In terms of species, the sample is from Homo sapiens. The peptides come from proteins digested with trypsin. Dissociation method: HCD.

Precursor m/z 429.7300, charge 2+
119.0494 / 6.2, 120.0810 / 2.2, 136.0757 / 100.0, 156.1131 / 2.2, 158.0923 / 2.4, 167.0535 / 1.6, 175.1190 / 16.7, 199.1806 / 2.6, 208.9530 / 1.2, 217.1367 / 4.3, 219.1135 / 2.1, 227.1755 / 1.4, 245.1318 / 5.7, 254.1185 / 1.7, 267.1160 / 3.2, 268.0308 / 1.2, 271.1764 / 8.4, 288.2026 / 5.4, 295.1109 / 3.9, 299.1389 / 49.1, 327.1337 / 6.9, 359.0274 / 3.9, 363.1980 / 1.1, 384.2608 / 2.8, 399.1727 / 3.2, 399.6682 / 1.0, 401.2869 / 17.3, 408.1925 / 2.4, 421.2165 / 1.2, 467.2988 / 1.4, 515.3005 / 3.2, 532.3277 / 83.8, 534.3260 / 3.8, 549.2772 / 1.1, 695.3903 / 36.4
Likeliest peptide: YYMLIR [secure]
Modified residues: none | Formula: C41H63N9O9S | Measured neutral mass: 857.445 Da | Order not shown by the fragments: none
What each peak is:
m/z 175.1190: y1
m/z 288.2026: y2
m/z 401.2869: y3
m/z 532.3277: y4
m/z 695.3903: y5
m/z 327.1337: b2
m/z 158.0923: y1-NH3
m/z 271.1764: y2-NH3
m/z 384.2608: y3-NH3
m/z 515.3005: y4-NH3
m/z 299.1389: a2
m/z 421.2165: parent-NH3++
m/z 199.1806: internal LI-CO
m/z 217.1367: internal ML-CO
m/z 227.1755: internal LI
m/z 245.1318: internal ML
m/z 267.1160: internal YM-CO
m/z 295.1109: internal YM
m/z 408.1925: internal YML
m/z 136.0757: imm. Y